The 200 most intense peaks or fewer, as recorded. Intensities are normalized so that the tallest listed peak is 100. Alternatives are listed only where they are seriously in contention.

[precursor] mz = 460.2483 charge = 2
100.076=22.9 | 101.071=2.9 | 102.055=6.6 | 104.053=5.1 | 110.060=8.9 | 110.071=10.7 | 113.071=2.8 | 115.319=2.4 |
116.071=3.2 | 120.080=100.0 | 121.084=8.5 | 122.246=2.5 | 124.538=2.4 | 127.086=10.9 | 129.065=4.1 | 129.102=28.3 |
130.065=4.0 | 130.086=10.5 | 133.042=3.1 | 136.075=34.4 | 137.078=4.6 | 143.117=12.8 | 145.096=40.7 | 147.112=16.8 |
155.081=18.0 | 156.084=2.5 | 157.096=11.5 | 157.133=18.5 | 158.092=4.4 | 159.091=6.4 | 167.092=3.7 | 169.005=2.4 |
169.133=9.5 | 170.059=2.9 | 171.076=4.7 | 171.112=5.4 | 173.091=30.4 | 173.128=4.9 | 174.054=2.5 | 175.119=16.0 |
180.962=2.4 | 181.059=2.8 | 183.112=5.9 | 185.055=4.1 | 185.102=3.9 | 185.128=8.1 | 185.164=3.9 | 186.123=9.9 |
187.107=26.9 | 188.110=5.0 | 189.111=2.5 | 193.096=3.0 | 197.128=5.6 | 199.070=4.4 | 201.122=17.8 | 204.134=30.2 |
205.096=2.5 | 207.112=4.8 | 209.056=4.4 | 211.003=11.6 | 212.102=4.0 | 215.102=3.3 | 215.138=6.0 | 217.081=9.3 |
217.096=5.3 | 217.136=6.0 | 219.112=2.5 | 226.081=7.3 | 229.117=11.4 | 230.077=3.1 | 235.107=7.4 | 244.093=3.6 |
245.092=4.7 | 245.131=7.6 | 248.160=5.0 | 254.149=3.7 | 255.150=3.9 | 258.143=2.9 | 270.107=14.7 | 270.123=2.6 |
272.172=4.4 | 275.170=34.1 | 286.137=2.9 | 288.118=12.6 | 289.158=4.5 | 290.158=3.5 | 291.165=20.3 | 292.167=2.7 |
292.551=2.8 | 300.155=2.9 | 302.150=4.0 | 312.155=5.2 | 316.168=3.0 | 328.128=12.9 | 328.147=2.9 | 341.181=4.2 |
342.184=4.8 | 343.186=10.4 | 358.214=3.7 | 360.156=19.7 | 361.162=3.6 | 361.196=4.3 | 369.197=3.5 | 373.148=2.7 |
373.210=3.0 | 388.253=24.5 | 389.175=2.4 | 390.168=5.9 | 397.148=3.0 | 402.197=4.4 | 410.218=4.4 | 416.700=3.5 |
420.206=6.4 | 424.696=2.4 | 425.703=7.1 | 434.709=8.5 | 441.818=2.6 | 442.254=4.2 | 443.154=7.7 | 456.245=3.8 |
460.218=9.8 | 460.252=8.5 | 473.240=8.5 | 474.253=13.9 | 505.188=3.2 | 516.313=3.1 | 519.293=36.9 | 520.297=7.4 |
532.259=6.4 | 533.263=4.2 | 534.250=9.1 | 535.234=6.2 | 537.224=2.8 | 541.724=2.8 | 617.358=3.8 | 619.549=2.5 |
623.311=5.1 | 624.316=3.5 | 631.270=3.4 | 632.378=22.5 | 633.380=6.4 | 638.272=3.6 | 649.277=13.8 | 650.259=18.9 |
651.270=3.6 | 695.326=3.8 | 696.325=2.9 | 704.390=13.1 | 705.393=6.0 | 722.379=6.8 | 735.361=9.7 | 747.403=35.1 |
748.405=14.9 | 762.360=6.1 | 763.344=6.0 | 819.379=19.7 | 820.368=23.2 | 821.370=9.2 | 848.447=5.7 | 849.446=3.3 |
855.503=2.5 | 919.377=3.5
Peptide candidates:
* ATDIMLAGK, firm
Monoisotopic mass: 918.4845 Da | Precursor mass error: -2.6 ppm | Backbone bonds with an ion: 8 of 8 | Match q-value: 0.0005 | Measured neutral mass: 918.482 Da
Interpreted peaks:
mz,ion
147.112,y1
204.134,y2
275.170,y3
388.253,y4
519.293,y5
632.378,y6
747.403,y7
848.447,y8
173.091,b2
288.118,b3
129.102,y1-H2O
130.086,y1-NH3
186.123,y2-H2O
187.107,y2-NH3
258.143,y3-NH3
155.081,b2-H2O
270.107,b3-H2O
145.096,a2
316.168,int MLA
358.214,int IML
360.156,int DIM
473.240,int DIML
104.053,immonium M
156.084,b2-H2O M+1
188.110,y2-NH3 M+1
361.162,int DIM M+1
520.297,y5 M+1
633.380,y6 M+1
748.405,y7 M+1
849.446,y8 M+1

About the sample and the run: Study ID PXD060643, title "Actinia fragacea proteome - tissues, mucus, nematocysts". The sample analysed here came from Actinia fragacea. Digestion enzyme: trypsin. The instrument used was Q Exactive HF.